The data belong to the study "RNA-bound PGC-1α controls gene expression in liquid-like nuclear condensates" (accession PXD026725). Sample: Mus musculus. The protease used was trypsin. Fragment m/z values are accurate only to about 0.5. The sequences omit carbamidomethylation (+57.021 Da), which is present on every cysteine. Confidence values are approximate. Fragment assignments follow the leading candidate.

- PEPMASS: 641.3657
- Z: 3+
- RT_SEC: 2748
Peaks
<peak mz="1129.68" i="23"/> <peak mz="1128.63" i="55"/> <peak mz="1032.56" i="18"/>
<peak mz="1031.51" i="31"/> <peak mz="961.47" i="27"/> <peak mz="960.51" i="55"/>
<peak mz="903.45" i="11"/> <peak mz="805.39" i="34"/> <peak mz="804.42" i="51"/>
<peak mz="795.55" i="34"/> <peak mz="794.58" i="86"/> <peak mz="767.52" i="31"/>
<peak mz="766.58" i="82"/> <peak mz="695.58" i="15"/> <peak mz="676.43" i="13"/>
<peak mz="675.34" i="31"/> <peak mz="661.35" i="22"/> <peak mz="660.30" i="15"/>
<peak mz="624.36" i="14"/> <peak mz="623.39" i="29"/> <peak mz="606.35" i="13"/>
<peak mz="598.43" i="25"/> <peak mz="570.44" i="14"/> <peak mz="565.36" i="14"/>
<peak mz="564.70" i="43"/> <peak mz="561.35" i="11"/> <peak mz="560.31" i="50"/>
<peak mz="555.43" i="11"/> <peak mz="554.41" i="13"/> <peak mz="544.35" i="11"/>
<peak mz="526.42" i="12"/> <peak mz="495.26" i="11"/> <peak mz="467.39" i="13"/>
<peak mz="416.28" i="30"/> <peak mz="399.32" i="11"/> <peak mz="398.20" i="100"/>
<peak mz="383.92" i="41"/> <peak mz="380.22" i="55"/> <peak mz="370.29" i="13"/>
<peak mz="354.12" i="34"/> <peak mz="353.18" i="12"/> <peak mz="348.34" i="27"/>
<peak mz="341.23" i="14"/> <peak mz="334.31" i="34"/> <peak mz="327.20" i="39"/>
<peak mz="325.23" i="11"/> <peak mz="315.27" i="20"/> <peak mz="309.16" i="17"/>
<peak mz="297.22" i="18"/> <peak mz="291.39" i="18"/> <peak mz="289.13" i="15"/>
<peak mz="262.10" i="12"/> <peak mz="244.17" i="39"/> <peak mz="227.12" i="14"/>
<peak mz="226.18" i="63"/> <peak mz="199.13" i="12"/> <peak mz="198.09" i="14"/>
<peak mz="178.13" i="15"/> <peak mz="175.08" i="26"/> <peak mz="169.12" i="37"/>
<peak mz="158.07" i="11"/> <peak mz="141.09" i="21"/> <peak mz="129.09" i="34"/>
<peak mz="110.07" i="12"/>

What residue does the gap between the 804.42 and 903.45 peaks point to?
The step is 99.03; valine (V) has residue mass 99.07 and matches it.

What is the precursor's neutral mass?
Multiplying (m/z − 1.00728) by 3 gives a neutral mass of 1921.075 Da.

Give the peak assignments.
* 175.08 = y1 +R
* 560.31 = y5
* 675.34 = y6 +D
* 804.42 = y7 +E
* 903.45 = y8 +V
* 960.51 = y9 +G
* 1031.51 = y10 +A
* 1128.63 = y11 +P
* 564.70 = y11(2+)
* 598.43 = b5
* 695.58 = b6 +P
* 348.34 = b6(2+)
* 794.58 = b7 +V
* 158.07 = y1-NH3
* 467.39 = b4-H2O
* 570.44 = a5
* 561.35 = y5 M+1
* 676.43 = y6 M+1
* 795.55 = b7 M+1
* 805.39 = y7 M+1
* 961.47 = y9 M+1
* 1032.56 = y10 M+1
* 1129.68 = y11 M+1

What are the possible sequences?
* KRVTIPVPAGVEDGQTVR (confidence 0.99)